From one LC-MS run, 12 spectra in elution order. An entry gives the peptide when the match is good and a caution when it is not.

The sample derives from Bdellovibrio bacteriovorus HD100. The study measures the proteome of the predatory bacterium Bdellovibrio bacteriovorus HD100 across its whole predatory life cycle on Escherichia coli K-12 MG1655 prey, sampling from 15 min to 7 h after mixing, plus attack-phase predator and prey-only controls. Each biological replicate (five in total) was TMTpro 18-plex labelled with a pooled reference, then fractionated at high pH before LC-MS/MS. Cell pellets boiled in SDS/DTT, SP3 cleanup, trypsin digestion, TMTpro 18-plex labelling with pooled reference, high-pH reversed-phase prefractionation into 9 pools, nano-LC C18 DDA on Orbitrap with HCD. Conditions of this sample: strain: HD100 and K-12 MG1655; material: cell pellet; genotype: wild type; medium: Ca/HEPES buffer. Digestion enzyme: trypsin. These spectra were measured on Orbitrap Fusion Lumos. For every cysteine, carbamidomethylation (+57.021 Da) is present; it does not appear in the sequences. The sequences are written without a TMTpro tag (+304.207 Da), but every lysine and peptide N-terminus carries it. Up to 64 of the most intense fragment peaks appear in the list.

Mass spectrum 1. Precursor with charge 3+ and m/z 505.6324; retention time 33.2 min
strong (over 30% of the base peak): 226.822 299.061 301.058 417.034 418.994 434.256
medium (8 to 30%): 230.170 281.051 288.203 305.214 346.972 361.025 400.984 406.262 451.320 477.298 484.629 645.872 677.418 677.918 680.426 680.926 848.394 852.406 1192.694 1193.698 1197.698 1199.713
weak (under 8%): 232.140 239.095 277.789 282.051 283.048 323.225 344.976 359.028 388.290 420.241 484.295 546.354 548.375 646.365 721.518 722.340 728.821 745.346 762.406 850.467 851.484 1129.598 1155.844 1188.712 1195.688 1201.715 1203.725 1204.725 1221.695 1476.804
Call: unidentified

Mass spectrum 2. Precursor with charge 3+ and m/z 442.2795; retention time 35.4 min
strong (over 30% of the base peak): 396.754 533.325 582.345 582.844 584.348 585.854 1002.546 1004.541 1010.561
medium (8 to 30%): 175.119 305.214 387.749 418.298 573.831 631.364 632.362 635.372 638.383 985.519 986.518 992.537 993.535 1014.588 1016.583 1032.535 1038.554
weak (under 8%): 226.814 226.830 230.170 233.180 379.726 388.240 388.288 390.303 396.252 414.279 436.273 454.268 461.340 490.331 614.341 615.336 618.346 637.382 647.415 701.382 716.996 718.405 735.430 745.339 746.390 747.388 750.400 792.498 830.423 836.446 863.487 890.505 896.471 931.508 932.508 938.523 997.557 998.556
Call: not identified

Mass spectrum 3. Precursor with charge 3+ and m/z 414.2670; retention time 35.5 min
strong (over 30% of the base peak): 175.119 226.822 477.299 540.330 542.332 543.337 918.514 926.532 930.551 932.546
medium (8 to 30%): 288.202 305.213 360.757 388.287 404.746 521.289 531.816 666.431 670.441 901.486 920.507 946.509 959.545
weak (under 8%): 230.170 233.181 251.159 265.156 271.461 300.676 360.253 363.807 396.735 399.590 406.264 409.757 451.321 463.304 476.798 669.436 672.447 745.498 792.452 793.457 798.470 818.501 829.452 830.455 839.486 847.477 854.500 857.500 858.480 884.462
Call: not identified

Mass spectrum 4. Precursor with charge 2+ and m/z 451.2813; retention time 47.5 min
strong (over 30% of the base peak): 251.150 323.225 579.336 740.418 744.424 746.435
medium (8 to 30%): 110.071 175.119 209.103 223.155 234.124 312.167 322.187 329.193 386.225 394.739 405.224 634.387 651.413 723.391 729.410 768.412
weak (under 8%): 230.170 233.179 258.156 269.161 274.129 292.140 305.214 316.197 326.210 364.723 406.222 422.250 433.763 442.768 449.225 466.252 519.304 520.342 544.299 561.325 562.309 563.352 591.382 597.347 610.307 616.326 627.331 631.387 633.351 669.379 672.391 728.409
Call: no confident match

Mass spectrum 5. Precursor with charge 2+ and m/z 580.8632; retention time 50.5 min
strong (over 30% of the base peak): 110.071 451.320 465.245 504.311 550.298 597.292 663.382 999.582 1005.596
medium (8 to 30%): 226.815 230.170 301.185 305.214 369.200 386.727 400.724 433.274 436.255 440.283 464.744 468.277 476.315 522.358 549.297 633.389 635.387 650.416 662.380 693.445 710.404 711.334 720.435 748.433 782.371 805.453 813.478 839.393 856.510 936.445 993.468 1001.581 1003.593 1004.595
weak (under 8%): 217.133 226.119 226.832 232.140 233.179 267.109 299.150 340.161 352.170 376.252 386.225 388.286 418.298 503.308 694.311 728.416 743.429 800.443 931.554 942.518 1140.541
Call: no peptide assigned
Several fragments fit a peptide of similar m/z: AGAPFGPGANPMHGR, 3+, precursor 580.97. Ions: 232.140 (y2), 369.200 (y3), 433.274 (b2), 504.311 (b3), 597.292 (y5), 711.334 (y6), 748.433 (b5), 782.371 (y7), 805.453 (b6), 839.393 (y8), 936.445 (y9), 993.468 (y10), 1140.541 (y11)

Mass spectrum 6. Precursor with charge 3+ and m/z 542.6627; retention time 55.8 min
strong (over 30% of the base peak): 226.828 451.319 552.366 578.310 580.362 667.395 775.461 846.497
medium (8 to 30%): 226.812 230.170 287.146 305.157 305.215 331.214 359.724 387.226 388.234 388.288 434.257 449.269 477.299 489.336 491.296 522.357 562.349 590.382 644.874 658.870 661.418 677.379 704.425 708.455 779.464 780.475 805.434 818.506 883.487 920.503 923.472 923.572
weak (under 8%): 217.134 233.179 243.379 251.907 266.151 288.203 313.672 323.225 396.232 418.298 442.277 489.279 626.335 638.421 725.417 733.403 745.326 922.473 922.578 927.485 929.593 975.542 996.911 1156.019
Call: TALAGGAISEK
Chance of being right: 0.99
Peak identities: 451.319 (y1), 580.362 (y2), 667.395 (y3), 780.475 (y4), 477.299 (b2), 590.382 (b3), 661.418 (b4), 775.461 (b6), 846.497 (b7), 562.349 (y2-H2O), 818.506 (a7), 305.215 (cleaved tag)

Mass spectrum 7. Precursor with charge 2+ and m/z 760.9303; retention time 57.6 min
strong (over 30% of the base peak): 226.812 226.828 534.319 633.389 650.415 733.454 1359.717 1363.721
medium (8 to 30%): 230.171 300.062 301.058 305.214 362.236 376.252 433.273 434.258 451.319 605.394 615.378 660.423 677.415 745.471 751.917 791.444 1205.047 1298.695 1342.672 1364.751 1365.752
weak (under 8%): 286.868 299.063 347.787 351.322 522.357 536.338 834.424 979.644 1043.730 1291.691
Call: unidentified

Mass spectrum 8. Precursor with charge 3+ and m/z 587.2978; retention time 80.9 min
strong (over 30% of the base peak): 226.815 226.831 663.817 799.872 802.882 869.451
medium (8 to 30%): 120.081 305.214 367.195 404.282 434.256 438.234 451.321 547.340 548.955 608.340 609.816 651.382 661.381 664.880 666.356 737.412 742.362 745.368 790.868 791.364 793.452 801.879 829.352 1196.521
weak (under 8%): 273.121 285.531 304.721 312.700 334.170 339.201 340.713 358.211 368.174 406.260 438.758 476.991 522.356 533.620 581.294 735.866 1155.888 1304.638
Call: unidentified

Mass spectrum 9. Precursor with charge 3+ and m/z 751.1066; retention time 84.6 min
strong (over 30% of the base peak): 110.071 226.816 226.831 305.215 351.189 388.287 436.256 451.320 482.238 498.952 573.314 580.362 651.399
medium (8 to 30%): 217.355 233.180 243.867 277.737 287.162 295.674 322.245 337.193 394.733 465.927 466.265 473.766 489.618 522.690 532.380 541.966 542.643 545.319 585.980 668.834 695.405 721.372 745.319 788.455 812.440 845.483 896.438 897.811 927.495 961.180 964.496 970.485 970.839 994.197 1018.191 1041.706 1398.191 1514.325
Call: no reliable match

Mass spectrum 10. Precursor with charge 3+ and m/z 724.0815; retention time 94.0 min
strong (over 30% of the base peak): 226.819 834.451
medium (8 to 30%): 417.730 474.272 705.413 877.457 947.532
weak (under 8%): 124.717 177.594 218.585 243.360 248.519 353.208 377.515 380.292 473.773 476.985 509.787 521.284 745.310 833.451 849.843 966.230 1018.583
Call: no confident match

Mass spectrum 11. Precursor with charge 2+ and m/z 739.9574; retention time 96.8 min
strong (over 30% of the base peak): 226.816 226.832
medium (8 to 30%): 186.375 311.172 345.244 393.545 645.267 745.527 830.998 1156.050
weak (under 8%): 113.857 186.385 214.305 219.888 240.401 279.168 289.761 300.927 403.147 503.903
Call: no peptide assigned

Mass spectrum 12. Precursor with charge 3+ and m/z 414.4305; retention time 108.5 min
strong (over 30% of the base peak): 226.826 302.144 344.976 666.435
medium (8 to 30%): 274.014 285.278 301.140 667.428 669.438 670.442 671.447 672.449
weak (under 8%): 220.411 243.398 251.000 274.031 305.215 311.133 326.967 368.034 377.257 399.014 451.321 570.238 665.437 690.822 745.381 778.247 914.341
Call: none found